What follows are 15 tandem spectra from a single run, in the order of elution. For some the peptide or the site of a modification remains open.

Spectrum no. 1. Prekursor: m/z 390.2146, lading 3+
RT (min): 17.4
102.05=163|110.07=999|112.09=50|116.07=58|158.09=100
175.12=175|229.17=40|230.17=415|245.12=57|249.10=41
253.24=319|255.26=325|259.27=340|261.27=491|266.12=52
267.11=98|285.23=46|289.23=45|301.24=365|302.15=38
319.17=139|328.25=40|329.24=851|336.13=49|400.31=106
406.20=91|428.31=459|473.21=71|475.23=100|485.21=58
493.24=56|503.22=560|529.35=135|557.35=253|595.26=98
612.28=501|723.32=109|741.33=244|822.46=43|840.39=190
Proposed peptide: (tmt)-VVEHS(-h2o)SGSR
Posterior probability: 75%
Neutral mass: 1167.622 Da
Peaks accounted for: 102.05 is imm(E), 110.07 is imm(H), 112.09 is imm(R-NH3), 158.09 is y1-NH3, 175.12 is y1, 230.17 is tag ion, 245.12 is y2-NH3, 249.10 is internal-EH-H2O, 267.11 is internal-EH, 301.24 is a1, 302.15 is y3-NH3, 319.17 is y3, 329.24 is b1, 336.13 is internal-EHS(-h2o), 400.31 is a2, 406.20 is y4, 428.31 is b2, 475.23 is y5, 529.35 is a3, 557.35 is b3, 595.26 is y6-NH3, 612.28 is y6, 723.32 is y7-H2O, 741.33 is y7, 840.39 is y8

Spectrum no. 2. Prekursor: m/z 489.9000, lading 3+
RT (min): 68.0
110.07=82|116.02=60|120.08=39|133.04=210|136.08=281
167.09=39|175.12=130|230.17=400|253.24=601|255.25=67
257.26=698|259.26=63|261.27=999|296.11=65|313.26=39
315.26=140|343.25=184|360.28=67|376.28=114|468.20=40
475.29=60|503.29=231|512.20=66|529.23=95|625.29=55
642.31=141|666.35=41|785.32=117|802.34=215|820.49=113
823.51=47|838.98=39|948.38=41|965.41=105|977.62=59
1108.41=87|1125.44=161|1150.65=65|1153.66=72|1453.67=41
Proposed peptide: (tmt)-IC(cam)YC(cam)LH(cam)C(cam)R
Posterior probability: 90%
PTMs: a TMT 6/10/11-plex tag on the N-terminus, carbamidomethylation on C2, carbamidomethylation on C4, carbamidomethylation on H6 and carbamidomethylation on C7
Share of listed intensity explained: 47%
Neutral mass: 1466.678 Da
Peaks accounted for: 110.07 is imm(H), 133.04 is imm(C(cam)), 136.08 is imm(Y), 175.12 is y1, 230.17 is tag ion, 315.26 is a1, 343.25 is b1, 468.20 is internal-C(cam)LH(cam), 475.29 is a2, 503.29 is b2, 512.20 is y3-NH3, 529.23 is y3, 625.29 is y4-NH3, 642.31 is y4, 666.35 is b3, 785.32 is y5-NH3, 802.34 is y5, 948.38 is y6-NH3, 965.41 is y6, 1108.41 is y7-NH3, 1125.44 is y7

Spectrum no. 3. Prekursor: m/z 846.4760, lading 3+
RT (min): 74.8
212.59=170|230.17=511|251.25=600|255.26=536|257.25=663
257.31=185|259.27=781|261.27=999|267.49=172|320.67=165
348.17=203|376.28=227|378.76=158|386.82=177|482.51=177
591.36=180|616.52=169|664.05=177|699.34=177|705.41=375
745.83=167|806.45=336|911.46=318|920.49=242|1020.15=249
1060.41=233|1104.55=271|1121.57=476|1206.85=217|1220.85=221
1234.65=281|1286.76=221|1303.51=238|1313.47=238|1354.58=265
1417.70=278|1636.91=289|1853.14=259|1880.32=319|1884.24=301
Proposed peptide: (tmt)-LK(tmt)N(deam)GQTTTINSNTNTNK(tmt)
Posterior probability: 85%
PTMs: a TMT 6/10/11-plex tag on the N-terminus, a TMT 6/10/11-plex tag on K2, deamidation on N3 and a TMT 6/10/11-plex tag on K17
Share of listed intensity explained: 24%
Species: Mytilus galloprovincialis
Neutral mass: 2536.406 Da
Peaks accounted for: 230.17 is tag ion, 376.28 is y1, 591.36 is y3, 705.41 is y4, 806.45 is y5, 920.49 is y6, 1104.55 is y8-NH3, 1121.57 is y8, 1234.65 is y9

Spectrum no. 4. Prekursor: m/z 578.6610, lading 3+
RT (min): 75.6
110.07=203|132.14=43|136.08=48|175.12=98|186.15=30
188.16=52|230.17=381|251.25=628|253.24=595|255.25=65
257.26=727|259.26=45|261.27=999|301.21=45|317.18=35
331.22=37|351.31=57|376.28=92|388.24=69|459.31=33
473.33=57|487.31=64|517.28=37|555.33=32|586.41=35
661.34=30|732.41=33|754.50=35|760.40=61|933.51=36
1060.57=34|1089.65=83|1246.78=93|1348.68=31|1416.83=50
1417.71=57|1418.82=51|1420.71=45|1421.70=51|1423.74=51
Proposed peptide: (tmt)-SAGDTVHYVTPK(tmt) isolated at M+1
Posterior probability: 55%
Neutral mass: 1732.961 Da (M+1 peak)
Peaks accounted for: 110.07 is imm(H), 136.08 is imm(Y), 230.17 is tag ion, 376.28 is y1, 388.24 is b2, 473.33 is y2, 661.34 is b5, 732.41 is a6, 760.40 is b6

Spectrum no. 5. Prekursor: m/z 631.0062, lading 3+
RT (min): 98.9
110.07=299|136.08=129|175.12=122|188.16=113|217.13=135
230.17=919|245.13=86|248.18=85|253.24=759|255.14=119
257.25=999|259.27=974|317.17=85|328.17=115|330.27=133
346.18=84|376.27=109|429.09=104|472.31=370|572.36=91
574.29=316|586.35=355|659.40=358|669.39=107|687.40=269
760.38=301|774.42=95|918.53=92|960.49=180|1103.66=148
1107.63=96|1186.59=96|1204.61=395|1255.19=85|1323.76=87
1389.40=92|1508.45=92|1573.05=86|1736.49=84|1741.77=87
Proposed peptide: K(tmt)NNTPFTVWGTGSPR
Posterior probability: 95%
PTMs: a TMT 6/10/11-plex tag on K1
Share of listed intensity explained: 46%
Species: Mytilus galloprovincialis
Neutral mass: 1889.997 Da
Peaks accounted for: 175.12 is y1, 230.17 is tag ion, 255.14 is y2-NH3, 328.17 is internal-TPF-H2O, 330.27 is a1, 346.18 is internal-TPF, 472.31 is b2, 574.29 is y6, 586.35 is b3, 659.40 is a4, 669.39 is b4-H2O, 687.40 is b4, 760.38 is y7, 960.49 is y9, 1186.59 is y11-H2O, 1204.61 is y11

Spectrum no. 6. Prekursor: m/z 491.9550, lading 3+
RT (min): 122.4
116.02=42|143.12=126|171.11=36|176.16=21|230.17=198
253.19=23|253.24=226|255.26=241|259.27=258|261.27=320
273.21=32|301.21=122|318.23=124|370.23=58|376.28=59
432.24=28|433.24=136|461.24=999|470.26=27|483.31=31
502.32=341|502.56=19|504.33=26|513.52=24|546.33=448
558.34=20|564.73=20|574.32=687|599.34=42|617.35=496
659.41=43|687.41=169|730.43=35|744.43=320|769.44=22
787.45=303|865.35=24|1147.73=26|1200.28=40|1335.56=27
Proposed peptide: (tmt)-AC(cam)IIGLDGS(-h2o)K(tmt)
Posterior probability: 85%
PTMs: a TMT 6/10/11-plex tag on the N-terminus, carbamidomethylation on C2, dehydration on S9 and a TMT 6/10/11-plex tag on K10
Share of listed intensity explained: 74%
Neutral mass: 1472.843 Da
Peaks accounted for: 143.12 is internal-IG-CO, 171.11 is internal-IG, 230.17 is tag ion, 273.21 is a1, 301.21 is b1, 376.28 is y1, 433.24 is a2, 461.24 is b2, 502.32 is y3, 546.33 is a3, 574.32 is b3, 599.34 is y4-H2O, 617.35 is y4, 659.41 is a4, 687.41 is b4, 730.43 is y5, 744.43 is b5, 769.44 is y6-H2O, 787.45 is y6

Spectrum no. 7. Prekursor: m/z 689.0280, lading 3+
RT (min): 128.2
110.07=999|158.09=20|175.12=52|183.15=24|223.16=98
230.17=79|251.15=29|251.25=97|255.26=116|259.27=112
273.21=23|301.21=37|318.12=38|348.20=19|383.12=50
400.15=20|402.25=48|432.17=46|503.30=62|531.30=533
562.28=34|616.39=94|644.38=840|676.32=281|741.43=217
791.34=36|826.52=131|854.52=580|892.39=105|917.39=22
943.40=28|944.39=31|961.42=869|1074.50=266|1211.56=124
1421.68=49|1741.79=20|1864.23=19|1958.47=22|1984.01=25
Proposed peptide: (tmt)-ATEIPLHIS(-h2o)TDNLNC(cam)R
Posterior probability: 90%
PTMs: a TMT 6/10/11-plex tag on the N-terminus, dehydration on S9 and carbamidomethylation on C15
Share of listed intensity explained: 91%
Species: Mytilus galloprovincialis
Neutral mass: 2064.062 Da
Peaks accounted for: 110.07 is imm(H), 158.09 is y1-NH3, 175.12 is y1, 223.16 is internal-LH-CO, 230.17 is tag ion, 251.15 is internal-LH, 273.21 is a1, 301.21 is b1, 318.12 is y2-NH3, 348.20 is internal-PLH, 400.15 is internal-S(-h2o)TDN, 402.25 is b2, 432.17 is y3-NH3, 503.30 is a3, 531.30 is b3, 562.28 is y4, 616.39 is a4, 644.38 is b4, 676.32 is y5, 741.43 is b5, 791.34 is y6, 826.52 is a6, 854.52 is b6, 892.39 is y7, 943.40 is y8-H2O, 944.39 is y8-NH3, 961.42 is y8, 1074.50 is y9, 1211.56 is y10

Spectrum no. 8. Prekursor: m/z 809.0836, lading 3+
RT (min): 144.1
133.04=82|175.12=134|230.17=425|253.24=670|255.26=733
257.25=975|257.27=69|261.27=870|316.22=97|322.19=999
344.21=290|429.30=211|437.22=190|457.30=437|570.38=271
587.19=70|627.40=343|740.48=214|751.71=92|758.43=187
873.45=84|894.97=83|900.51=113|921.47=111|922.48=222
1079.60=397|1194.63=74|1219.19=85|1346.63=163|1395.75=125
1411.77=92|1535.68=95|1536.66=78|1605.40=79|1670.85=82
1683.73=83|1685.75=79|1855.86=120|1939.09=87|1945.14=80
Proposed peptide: (tmt)-NLIGLC(cam)GNC(cam)N(deam)GIK(tmt)DDFR
Posterior probability: 99%
PTMs: a TMT 6/10/11-plex tag on the N-terminus, carbamidomethylation on C6, carbamidomethylation on C9, deamidation on N10 and a TMT 6/10/11-plex tag on K13
Share of listed intensity explained: 48%
Neutral mass: 2424.229 Da
Peaks accounted for: 133.04 is imm(C(cam)), 175.12 is y1, 230.17 is tag ion, 316.22 is a1, 322.19 is y2, 344.21 is b1, 429.30 is a2, 437.22 is y3, 457.30 is b2, 570.38 is b3, 627.40 is b4, 740.48 is b5, 900.51 is b6, 1079.60 is y7, 1194.63 is y8, 1346.63 is b10, 1685.75 is y12, 1855.86 is y14

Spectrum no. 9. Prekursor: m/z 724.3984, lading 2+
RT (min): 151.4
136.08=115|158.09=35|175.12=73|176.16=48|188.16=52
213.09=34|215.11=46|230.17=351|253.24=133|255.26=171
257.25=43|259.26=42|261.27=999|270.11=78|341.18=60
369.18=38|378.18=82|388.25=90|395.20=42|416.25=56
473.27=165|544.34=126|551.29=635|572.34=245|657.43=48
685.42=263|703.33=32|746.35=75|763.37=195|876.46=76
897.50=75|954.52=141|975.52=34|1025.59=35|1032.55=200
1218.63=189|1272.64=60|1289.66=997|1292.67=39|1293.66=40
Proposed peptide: (tmt)-WGVLPDGVYGR
Posterior probability: 75%
Neutral mass: 1446.782 Da
Peaks accounted for: 136.08 is imm(Y), 158.09 is y1-NH3, 175.12 is y1, 213.09 is internal-PD, 215.11 is y2-NH3, 230.17 is tag ion, 270.11 is internal-PDG, 369.18 is internal-PDGV, 378.18 is y3-NH3, 388.25 is a1, 395.20 is y3, 416.25 is b1, 473.27 is b2, 544.34 is a3, 551.29 is y5, 572.34 is b3, 657.43 is a4, 685.42 is b4, 746.35 is y7-NH3, 763.37 is y7, 876.46 is y8, 897.50 is b6, 954.52 is b7, 975.52 is y9, 1032.55 is y10

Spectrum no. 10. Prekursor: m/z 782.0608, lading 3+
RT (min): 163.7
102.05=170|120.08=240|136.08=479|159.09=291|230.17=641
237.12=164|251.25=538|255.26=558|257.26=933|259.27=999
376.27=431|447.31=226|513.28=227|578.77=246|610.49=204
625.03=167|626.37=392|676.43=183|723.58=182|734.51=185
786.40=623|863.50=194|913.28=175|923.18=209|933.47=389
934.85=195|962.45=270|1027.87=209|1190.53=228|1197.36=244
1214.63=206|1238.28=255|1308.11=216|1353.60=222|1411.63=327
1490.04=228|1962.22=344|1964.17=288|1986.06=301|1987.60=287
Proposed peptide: (tmt)-EPGIC(cam)FYGEEAWTQAK(tmt)
Posterior probability: 99%
PTMs: a TMT 6/10/11-plex tag on the N-terminus, carbamidomethylation on C5 and a TMT 6/10/11-plex tag on K16
Share of listed intensity explained: 34%
Neutral mass: 2343.161 Da
Cleavage: one end was not made by the enzyme
Peaks accounted for: 102.05 is imm(E), 120.08 is imm(F), 136.08 is imm(Y), 159.09 is imm(W), 230.17 is tag ion, 376.27 is y1, 447.31 is y2, 513.28 is b3, 626.37 is b4, 786.40 is b5, 933.47 is b6, 1411.63 is b10

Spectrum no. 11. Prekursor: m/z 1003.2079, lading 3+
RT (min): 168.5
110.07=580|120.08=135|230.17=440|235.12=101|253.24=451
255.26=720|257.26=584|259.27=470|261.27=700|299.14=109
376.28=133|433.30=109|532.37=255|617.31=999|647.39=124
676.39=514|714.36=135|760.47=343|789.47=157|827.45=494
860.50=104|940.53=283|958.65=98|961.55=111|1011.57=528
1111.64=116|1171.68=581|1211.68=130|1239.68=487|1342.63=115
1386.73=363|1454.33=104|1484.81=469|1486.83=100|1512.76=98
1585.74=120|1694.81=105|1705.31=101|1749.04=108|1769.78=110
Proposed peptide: no reliable match
Neutral mass: 3006.602 Da

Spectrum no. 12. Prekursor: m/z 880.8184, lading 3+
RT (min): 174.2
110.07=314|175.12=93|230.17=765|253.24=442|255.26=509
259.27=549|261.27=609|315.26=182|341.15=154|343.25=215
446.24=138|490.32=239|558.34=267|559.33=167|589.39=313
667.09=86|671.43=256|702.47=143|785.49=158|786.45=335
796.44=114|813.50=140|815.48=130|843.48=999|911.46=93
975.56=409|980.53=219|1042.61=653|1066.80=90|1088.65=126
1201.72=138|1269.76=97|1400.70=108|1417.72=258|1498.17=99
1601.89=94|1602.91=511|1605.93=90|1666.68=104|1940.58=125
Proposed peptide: (tmt)-TLNLN(deam)GHVGFDSLPDQLVNK(tmt)
Posterior probability: 90%
PTMs: a TMT 6/10/11-plex tag on the N-terminus, deamidation on N5 and a TMT 6/10/11-plex tag on K20
Share of listed intensity explained: 47%
Species: Mytilus galloprovincialis
Neutral mass: 2639.433 Da
Peaks accounted for: 110.07 is imm(H), 230.17 is tag ion, 341.15 is internal-PDQ, 490.32 is y2, 558.34 is b3, 589.39 is y3, 671.43 is b4, 702.47 is y4, 786.45 is b5, 813.50 is y5-NH3, 815.48 is a6, 843.48 is b6, 980.53 is b7, 1042.61 is y7

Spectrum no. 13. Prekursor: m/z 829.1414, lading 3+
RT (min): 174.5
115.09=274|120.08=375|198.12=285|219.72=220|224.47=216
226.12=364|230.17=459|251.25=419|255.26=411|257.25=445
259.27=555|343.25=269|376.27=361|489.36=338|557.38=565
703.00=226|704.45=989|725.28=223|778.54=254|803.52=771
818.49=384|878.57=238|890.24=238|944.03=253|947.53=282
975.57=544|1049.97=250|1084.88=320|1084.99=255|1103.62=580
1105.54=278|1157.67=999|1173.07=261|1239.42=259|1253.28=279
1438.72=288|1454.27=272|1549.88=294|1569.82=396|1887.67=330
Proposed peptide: (tmt)-ITLFVN(deam)GQPQPLESNQIK(tmt)
Posterior probability: 90%
PTMs: a TMT 6/10/11-plex tag on the N-terminus, deamidation on N6 and a TMT 6/10/11-plex tag on K18
Share of listed intensity explained: 50%
Species: Mytilus galloprovincialis
Neutral mass: 2484.402 Da
Peaks accounted for: 120.08 is imm(F), 198.12 is internal-QP-CO, 226.12 is internal-QP, 230.17 is tag ion, 343.25 is b1, 376.27 is y1, 489.36 is y2, 557.38 is b3, 704.45 is b4, 803.52 is b5, 818.49 is y5, 947.53 is y6, 975.57 is b7, 1103.62 is b8, 1157.67 is y8

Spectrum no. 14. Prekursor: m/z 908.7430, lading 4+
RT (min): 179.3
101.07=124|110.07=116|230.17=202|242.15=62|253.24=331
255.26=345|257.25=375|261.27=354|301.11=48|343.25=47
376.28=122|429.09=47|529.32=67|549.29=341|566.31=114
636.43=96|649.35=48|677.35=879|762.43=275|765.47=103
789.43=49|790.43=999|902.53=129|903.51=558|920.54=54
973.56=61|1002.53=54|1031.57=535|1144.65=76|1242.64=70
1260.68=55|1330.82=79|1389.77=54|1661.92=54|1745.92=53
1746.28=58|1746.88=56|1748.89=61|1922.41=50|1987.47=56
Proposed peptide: (tmt)-FGDQILQINGQNVAGWN(deam)TDK(tmt)AHEFLK(tmt)
Posterior probability: 40%
Other candidates: (tmt)-FGDQILQIN(deam)GQNVAGWNTDK(tmt)AHEFLK(tmt) (confidence 35%); (tmt)-FGDQILQINGQN(deam)VAGWNTDK(tmt)AHEFLK(tmt) (confidence 10%)
Species: Mytilus galloprovincialis
Neutral mass: 3630.943 Da
Peaks accounted for (top candidate): 101.07 is imm(Q), 110.07 is imm(H), 230.17 is tag ion, 242.15 is internal-QI, 301.11 is internal-GDQ, 376.28 is y1, 549.29 is b3, 636.43 is y3, 649.35 is a4, 677.35 is b4, 762.43 is a5, 765.47 is y4, 790.43 is b5, 902.53 is y5, 903.51 is b6, 973.56 is y6, 1031.57 is b7, 1144.65 is b8, 1330.82 is y7, 1661.92 is y10

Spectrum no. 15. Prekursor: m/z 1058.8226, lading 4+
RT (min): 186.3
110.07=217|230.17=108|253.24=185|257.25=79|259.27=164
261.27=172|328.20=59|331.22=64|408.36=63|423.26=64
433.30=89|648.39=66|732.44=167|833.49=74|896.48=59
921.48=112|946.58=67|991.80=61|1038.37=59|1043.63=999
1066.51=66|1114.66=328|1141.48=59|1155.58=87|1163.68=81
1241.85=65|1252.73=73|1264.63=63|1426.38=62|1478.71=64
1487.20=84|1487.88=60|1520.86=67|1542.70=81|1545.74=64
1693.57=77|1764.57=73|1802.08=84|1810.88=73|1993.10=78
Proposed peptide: (tmt)-TVFATGN(deam)GERPGIANVVVVLTDGNTNPGHAPITGLEGK(tmt)
Posterior probability: 90%
PTMs: a TMT 6/10/11-plex tag on the N-terminus, deamidation on N7 and a TMT 6/10/11-plex tag on K38
Share of listed intensity explained: 51%
Neutral mass: 4231.261 Da
Peaks accounted for: 110.07 is imm(H), 230.17 is tag ion, 331.22 is b1, 433.30 is y2, 648.39 is b4, 732.44 is y5, 833.49 is y6, 896.48 is y16^2+, 921.48 is b7, 946.58 is y7, 1043.63 is y8, 1114.66 is y9

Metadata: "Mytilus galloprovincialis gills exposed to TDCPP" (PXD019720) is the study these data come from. In terms of species, the sample is from Mytilus galloprovincialis. Gill proteins extracted in urea/thiourea/CHAPS, pooled (4 gills), acetone-precipitated, reduced, alkylated, trypsin-digested, TMT6plex-labelled, high-pH reversed-phase fractionated (8 fractions); nanoLC-MS/MS on an LTQ Orbitrap Elite. Experimental condition: run type: fraction series; material: gills; mixed conditions: control, solvent control (acetone) and TDCPP 10 µg/L at 7 and 28 days; extract: high pH reversed-phase peptide fraction; fraction: fraction 6. The protein sample was treated with trypsin for digestion. Source instrument: LTQ Orbitrap Elite.